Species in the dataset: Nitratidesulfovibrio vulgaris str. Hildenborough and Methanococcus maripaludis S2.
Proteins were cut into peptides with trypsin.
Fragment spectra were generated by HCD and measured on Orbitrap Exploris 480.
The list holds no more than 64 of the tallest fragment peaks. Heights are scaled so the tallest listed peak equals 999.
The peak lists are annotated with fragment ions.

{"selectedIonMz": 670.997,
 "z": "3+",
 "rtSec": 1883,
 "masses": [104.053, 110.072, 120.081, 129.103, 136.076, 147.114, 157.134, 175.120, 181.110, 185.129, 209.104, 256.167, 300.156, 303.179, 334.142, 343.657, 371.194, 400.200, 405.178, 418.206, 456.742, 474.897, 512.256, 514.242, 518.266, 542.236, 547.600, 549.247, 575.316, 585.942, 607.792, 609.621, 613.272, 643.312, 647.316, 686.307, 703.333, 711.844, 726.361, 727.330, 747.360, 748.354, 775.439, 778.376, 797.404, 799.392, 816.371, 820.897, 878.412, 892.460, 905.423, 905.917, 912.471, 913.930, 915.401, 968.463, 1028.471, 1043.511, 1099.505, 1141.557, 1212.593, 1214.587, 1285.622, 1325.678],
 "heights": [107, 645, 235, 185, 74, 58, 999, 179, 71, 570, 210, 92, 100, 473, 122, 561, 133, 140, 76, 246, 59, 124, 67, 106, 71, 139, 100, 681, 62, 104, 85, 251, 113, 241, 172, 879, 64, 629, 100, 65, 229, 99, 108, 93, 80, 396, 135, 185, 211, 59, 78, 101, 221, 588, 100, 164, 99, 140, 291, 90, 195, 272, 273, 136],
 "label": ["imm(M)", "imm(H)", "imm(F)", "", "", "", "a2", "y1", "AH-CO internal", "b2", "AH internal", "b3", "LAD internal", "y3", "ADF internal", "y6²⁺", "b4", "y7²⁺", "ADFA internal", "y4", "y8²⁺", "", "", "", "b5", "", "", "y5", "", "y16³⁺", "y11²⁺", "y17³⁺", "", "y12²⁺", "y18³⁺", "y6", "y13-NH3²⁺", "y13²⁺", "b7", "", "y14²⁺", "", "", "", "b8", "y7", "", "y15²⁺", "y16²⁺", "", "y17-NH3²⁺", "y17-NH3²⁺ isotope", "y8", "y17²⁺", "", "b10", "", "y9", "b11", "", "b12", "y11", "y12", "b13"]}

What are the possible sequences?
ALADFAHANGMLLHMDGAR (0.99)